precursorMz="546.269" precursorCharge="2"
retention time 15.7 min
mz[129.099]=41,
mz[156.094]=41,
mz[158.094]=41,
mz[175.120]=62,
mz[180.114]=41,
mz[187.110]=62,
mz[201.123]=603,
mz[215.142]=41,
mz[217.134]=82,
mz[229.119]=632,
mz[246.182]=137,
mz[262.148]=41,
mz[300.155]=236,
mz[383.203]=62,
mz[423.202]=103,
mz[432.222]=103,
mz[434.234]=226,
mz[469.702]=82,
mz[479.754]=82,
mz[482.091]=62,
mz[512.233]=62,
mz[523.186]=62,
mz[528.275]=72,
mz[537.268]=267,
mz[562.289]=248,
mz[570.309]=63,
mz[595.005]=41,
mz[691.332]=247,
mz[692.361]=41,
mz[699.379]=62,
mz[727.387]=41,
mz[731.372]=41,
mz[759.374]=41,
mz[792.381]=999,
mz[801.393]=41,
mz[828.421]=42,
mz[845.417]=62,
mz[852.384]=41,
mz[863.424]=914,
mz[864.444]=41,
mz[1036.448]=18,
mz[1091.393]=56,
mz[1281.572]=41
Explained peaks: 175.120 y_1 | 262.148 y_2 | 434.234 y_4 | 562.289 y_5 | 691.332 y_6 | 792.381 y_7 | 863.424 y_8 | 432.222 y_8²⁺ | 229.119 b_2 | 300.155 b_3 | 158.094 y_1-NH3 | 845.417 y_8-H2O | 423.202 y_8-H2O²⁺ | 479.754 y_9-H2O²⁺ | 512.233 b_5-H2O | 201.123 a_2 | 537.268 prec-H2O²⁺
Top candidate: DLATEQTASR, high
Mods: none | Chemical formula: C43H74N14O19 | Calculated monoisotopic mass: 1090.5255 Da | Explained intensity: 78% | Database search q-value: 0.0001 | Observed mass: 1090.523 Da | Order not shown by the fragments: D1-L2, T7-A8

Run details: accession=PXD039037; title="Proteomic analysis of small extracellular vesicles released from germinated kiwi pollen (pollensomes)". The sample was taken from Actinidia chinensis. Cleavage enzyme: trypsin. The experiment used TripleTOF 6600 as its mass spectrometer.